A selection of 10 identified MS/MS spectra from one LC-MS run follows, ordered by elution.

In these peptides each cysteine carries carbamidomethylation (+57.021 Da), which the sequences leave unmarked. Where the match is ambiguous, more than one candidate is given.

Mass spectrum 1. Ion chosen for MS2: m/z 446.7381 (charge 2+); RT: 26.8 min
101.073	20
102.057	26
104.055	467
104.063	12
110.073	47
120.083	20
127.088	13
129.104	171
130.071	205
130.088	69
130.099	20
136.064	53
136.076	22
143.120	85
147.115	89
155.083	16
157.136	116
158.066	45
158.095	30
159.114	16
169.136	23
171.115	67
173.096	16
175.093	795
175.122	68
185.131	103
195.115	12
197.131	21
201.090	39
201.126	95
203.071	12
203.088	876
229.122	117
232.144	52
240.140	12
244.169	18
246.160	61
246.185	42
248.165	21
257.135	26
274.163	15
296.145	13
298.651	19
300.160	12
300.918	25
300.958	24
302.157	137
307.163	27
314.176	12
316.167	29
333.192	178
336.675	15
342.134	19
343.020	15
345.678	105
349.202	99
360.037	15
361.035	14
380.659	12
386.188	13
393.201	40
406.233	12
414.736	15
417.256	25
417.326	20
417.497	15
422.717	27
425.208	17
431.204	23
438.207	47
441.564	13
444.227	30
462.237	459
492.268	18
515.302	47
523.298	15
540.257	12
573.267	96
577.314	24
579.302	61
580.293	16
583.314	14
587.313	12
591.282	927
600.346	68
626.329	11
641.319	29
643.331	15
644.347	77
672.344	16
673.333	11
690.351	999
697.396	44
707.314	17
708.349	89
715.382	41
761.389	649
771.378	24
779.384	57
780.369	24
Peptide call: LAESVAM(+15.99)R
Posterior probability: 90%
Annotation: imm. M = 104.055 | a2 = 157.136 | b2 = 185.131 | y6 = 708.349 | y6-CH4SO = 644.347 | y1 = 175.122 | y5 = 579.302 | y7 = 779.384 | y5-CH4SO = 515.302 | y7-CH4SO = 715.382 | y3 = 393.201 | y1-NH3 = 158.095 | imm. E = 102.057 | y4 = 492.268 | precursor-CH4SO++ = 414.736 | b3 = 314.176
Further peaks fit a co-eluting peptide: MAVEETGR (2+, m/z 446.72): b2 = 203.088 | y2 = 232.144 | b3 = 302.157 | y3 = 333.192 | b4 = 431.204 | y4 = 462.237 | y5 = 591.282 | y6 = 690.351 | y7 = 761.389

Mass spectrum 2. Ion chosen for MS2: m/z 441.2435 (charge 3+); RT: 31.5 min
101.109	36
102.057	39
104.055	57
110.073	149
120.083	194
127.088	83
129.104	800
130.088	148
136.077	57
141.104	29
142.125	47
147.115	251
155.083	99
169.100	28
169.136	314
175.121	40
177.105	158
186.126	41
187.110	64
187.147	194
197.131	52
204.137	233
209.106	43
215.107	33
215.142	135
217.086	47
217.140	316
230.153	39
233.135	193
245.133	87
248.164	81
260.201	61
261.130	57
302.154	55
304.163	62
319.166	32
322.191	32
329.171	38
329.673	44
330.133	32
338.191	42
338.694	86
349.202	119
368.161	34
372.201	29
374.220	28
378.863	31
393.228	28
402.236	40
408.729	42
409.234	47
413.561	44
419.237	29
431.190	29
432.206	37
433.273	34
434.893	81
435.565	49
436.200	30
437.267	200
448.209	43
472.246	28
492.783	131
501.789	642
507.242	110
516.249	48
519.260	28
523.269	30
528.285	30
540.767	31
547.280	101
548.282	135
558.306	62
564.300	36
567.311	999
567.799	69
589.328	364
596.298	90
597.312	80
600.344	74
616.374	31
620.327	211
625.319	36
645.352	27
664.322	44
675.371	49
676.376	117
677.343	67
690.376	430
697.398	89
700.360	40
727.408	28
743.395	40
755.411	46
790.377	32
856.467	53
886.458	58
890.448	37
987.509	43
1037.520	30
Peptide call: KLMDHPPENLK
Posterior probability: 90%
Annotation: y1-H2O = 129.104 | y1 = 147.115 | imm. H = 110.073 | y1-NH3 = 130.088 | y6++ = 349.202 | y6 = 697.398 | y10++ = 597.312 | y5 = 600.344 | y2 = 260.201 | imm. M = 104.055 | precursor-NH3+++ = 435.565 | y7-H2O++ = 408.729 | imm. E = 102.057 | b5 = 625.319 | a1 = 101.109 | y9++ = 540.767

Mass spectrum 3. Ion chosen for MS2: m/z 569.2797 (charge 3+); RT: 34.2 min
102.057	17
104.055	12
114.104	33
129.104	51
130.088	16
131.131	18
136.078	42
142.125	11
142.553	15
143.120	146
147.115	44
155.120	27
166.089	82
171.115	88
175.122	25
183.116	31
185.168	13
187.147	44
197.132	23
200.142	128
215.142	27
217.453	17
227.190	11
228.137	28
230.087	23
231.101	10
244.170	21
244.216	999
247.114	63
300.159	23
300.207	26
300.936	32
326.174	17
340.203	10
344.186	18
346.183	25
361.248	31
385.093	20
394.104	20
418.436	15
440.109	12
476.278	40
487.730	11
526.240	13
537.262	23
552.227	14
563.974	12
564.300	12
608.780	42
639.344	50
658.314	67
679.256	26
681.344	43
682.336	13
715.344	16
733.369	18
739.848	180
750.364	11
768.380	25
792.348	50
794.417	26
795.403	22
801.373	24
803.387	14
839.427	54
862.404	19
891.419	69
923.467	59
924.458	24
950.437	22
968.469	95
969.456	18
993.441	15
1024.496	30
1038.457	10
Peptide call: NIYVMTEEERHER
Posterior probability: 90%
Annotation: y11++ = 739.848 | a2 = 200.142 | y10++ = 658.314 | y9++ = 608.780 | imm. Y = 136.078 | b2 = 228.137 | y1 = 175.122 | imm. E = 102.057 | imm. M = 104.055

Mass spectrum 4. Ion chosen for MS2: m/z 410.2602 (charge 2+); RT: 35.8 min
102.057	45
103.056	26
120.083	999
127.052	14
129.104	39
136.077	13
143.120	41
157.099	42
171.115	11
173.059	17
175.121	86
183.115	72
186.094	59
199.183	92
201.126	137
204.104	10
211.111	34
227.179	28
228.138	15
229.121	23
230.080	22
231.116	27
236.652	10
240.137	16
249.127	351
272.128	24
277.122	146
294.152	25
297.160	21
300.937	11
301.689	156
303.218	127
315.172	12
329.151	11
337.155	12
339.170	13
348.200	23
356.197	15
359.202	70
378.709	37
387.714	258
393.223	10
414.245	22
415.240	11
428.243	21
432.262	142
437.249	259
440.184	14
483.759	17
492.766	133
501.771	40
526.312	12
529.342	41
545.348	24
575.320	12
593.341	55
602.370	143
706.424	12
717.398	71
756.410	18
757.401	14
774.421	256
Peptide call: IIVTVM(+15.99)K
Posterior probability: 90%
Annotation: y2-NH3 = 277.122 | a2 = 199.183 | y5 = 593.341 | y5-CH4SO = 529.342 | y1-H2O = 129.104 | b2 = 227.179 | y2 = 294.152 | y6 = 706.424 | y3 = 393.223

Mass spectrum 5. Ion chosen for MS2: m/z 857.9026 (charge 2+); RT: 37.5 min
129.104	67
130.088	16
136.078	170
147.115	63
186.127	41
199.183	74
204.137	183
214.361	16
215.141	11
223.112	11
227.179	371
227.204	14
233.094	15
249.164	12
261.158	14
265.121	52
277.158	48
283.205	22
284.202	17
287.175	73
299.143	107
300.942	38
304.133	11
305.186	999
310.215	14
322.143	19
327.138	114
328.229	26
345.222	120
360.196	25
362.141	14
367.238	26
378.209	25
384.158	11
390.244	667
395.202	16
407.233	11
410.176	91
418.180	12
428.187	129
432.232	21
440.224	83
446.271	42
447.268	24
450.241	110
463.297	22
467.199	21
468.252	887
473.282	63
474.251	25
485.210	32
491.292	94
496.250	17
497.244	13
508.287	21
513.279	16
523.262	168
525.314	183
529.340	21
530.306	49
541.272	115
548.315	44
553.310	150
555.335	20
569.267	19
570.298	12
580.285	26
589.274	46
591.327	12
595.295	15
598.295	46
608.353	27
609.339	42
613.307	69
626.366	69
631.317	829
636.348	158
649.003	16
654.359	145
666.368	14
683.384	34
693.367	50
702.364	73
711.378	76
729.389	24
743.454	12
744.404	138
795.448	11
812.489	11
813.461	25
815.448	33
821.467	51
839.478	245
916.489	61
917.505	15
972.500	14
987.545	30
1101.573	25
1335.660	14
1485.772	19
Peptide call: YSESM(+15.99)NATILDQNGR
Posterior probability: 90%
Annotation: imm. Y = 136.078 | y8-NH3++ = 450.241 | y6 = 702.364 | y8 = 916.489 | y5 = 589.274 | y7 = 815.448 | y9 = 987.545 | y4 = 474.251 | y10 = 1101.573 | b2-H2O = 233.094 | b3-H2O = 362.141 | y12 = 1335.660 | a2 = 223.112

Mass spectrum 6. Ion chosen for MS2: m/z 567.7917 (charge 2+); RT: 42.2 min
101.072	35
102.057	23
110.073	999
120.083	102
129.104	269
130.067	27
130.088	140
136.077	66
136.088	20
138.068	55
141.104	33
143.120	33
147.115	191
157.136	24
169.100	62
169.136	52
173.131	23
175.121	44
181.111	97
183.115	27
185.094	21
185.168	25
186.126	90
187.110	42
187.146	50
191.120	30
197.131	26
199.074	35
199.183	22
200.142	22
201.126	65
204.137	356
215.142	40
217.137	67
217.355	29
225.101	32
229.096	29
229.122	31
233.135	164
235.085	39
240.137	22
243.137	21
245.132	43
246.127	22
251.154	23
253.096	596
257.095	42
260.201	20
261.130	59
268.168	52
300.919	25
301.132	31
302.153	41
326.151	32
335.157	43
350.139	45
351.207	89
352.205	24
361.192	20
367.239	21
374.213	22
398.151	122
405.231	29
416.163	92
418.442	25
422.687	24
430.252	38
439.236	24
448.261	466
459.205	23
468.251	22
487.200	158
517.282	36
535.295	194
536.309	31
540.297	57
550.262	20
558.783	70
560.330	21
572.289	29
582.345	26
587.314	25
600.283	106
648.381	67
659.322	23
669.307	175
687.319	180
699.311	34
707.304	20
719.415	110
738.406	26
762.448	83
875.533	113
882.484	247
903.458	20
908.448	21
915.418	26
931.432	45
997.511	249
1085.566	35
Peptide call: HDYALSPFGK
Posterior probability: 99%
Annotation: imm. H = 110.073 | b2 = 253.096 | y4 = 448.261 | y2 = 204.137 | y1-H2O = 129.104 | y9 = 997.511 | y8 = 882.484 | y5 = 535.295 | y1 = 147.115 | b6 = 687.319 | b6-H2O = 669.307 | b4 = 487.200 | y1-NH3 = 130.088 | b3-H2O = 398.151 | y7 = 719.415 | b5 = 600.283 | imm. F = 120.083 | b3 = 416.163 | y2-H2O = 186.126 | y3 = 351.207 | precursor-H2O++ = 558.783 | y6 = 648.381 | int PF-CO = 217.137 | imm. Y = 136.077 | int LS = 201.126 | int DYA = 350.139 | b6-H2O++ = 335.157 | int PF = 245.132 | y2-NH3 = 187.110 | int PFG = 302.153 | b2-H2O = 235.085 | y4-H2O = 430.252 | y5-H2O = 517.282 | a2 = 225.101 | a5 = 572.289 | int LS-H2O = 183.115 | int LS-CO = 173.131 | a4 = 459.205 | a6 = 659.322 | int SP = 185.094

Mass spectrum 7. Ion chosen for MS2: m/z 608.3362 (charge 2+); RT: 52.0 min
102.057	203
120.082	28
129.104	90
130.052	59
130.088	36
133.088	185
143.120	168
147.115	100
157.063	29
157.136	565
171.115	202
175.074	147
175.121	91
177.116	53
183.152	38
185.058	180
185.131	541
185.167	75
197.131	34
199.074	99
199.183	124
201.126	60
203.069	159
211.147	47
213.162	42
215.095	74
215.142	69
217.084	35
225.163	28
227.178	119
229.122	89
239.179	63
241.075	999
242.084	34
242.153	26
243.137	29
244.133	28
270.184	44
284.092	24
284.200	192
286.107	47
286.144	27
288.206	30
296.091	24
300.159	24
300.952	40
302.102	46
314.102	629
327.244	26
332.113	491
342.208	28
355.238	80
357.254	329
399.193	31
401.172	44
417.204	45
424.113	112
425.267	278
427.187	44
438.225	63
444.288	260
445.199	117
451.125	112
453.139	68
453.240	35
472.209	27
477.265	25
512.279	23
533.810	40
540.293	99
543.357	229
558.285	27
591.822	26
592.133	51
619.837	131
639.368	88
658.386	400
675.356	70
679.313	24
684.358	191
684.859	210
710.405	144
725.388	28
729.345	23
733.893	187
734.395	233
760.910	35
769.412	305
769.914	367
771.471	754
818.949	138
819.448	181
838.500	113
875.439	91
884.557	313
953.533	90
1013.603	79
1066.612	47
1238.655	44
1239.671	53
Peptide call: DSEILDVSPIK
Posterior probability: 99%
Annotation: y7 = 771.471 | b3-H2O = 314.102 | b3 = 332.113 | y6 = 658.386 | y3 = 357.254 | y8 = 884.557 | y4 = 444.288 | y5 = 543.357 | imm. E = 102.057 | b2-H2O = 185.058 | b2 = 203.069 | a2 = 175.074 | b4 = 445.199 | y1 = 147.115 | y1-H2O = 129.104 | y9 = 1013.603 | a4 = 417.204 | b4-H2O = 427.187 | y1-NH3 = 130.088 | int DVSP = 399.193 | int ILD = 342.208 | b5 = 558.285
Further peaks fit a co-eluting peptide: ALVAVEGDIDKAVDHLR (3+, m/z 607.68): y1 = 175.121 | b2 = 185.131 | b3 = 284.200 | y2 = 288.206 | b4 = 355.238 | y3 = 425.267 | y4 = 540.293 | y5 = 639.368 | y6 = 710.405 | y7 = 838.500 | y8 = 953.533 | y9 = 1066.612

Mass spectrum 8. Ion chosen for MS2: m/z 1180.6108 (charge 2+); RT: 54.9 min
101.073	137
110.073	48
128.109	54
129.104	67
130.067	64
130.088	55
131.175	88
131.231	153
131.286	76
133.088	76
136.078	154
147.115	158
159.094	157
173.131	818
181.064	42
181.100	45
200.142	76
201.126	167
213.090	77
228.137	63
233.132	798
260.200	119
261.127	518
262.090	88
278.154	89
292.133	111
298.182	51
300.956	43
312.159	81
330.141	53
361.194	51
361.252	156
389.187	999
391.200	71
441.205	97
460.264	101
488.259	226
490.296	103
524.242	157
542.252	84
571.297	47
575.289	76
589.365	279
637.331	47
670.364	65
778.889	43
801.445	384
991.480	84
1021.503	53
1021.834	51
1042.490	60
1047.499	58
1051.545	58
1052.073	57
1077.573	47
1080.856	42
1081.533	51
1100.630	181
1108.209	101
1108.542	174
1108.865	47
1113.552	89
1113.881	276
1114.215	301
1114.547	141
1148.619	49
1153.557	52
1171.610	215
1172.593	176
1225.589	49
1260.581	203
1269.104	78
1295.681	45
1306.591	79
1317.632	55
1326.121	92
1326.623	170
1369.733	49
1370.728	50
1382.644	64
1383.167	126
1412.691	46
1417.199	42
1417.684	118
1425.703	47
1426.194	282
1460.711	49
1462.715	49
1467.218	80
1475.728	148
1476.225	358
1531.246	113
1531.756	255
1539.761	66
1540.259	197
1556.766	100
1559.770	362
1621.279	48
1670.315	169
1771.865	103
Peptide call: EEAMAFGVRPGDSIVPDVETIK
Posterior probability: 90%
Annotation: y7 = 801.445 | b15 = 1559.770 | y5 = 589.365 | precursor-H2O++ = 1171.610 | b12 = 1260.581 | y10 = 1100.630 | y1 = 147.115 | y3 = 361.252 | y2 = 260.200 | b17 = 1771.865 | y4 = 490.296 | b9 = 991.480 | y1-H2O = 129.104 | b20-NH3++ = 1042.490 | y20++ = 1051.545 | y1-NH3 = 130.088 | b3 = 330.141 | y13 isotope = 1370.728 | b14 = 1460.711 | y13 = 1369.733

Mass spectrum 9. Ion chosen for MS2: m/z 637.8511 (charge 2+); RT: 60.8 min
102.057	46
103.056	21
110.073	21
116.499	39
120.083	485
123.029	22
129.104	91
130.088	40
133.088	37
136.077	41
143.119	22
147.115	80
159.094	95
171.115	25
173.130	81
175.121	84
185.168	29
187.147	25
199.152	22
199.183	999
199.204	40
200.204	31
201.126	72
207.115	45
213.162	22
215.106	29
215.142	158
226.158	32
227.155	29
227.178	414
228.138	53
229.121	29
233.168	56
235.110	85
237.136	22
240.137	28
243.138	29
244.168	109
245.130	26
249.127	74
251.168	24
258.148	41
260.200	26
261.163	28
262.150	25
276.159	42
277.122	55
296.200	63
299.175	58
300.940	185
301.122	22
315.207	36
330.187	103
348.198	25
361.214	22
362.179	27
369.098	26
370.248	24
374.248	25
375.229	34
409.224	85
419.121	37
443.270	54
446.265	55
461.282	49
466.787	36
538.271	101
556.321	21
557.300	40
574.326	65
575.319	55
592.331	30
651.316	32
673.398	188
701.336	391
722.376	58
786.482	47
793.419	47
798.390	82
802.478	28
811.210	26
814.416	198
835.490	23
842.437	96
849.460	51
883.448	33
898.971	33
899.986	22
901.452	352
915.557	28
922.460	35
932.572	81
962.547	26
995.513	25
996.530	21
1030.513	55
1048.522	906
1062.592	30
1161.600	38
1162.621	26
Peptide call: LIFSLYEFSR
Posterior probability: 99%
Annotation: a2 = 199.183 | y8 = 1048.522 | imm. F = 120.083 | b2 = 227.178 | y5 = 701.336 | y7 = 901.452 | y6 = 814.416 | int IFS-H2O = 330.187 | y4 = 538.271 | int FS = 235.110 | y3 = 409.224 | y1 = 175.121 | int SL-CO = 173.130 | int EF-CO = 249.127 | int SL = 201.126 | int IF-CO = 233.168 | y8-H2O = 1030.513 | int EF = 277.122 | b4-H2O = 443.270 | b4 = 461.282 | imm. E = 102.057 | int FS-CO = 207.115 | imm. Y = 136.077 | y9 = 1161.600 | y7-H2O = 883.448 | int IF = 261.163 | y2-NH3 = 245.130 | y2 = 262.150 | b3 = 374.248 | int IFS = 348.198

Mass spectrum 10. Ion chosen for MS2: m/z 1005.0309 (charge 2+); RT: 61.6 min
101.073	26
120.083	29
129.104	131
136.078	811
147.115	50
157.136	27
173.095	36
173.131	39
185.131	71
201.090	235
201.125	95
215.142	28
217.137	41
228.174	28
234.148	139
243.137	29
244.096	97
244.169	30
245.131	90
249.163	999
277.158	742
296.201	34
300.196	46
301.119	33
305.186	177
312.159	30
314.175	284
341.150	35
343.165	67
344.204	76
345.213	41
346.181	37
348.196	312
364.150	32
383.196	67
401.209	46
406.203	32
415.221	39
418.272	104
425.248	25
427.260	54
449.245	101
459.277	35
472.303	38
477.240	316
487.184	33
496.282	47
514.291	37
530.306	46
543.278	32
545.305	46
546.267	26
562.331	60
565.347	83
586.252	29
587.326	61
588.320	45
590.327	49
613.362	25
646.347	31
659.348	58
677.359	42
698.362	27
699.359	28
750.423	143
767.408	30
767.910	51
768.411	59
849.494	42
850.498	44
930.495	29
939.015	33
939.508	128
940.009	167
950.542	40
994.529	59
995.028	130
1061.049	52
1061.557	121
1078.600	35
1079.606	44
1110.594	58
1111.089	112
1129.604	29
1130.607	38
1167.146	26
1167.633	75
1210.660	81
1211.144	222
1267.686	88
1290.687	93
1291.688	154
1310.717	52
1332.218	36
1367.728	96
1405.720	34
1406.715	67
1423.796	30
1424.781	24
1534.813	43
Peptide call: NEGADVIGTAAIFTYELPK
Posterior probability: 90%
Annotation: imm. Y = 136.078 | y1-H2O = 129.104 | b2 = 244.096 | y12 = 1310.717 | y1 = 147.115 | b5 = 487.184 | b3 = 301.119 | y2 = 244.169 | y13 = 1423.796 | b6 = 586.252 | imm. F = 120.083

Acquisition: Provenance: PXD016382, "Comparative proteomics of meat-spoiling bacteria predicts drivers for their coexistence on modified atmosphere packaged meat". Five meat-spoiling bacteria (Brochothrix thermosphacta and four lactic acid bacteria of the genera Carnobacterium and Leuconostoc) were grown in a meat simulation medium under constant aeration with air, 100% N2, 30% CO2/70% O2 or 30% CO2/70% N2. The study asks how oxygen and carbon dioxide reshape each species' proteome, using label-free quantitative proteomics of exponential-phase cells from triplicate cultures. Recorded for this sample: material: bacterial cells; medium: meat simulation medium; time: exponential growth phase. Digested with trypsin. For these measurements the instrument was Q Exactive HF-X and fragmentation was done by HCD.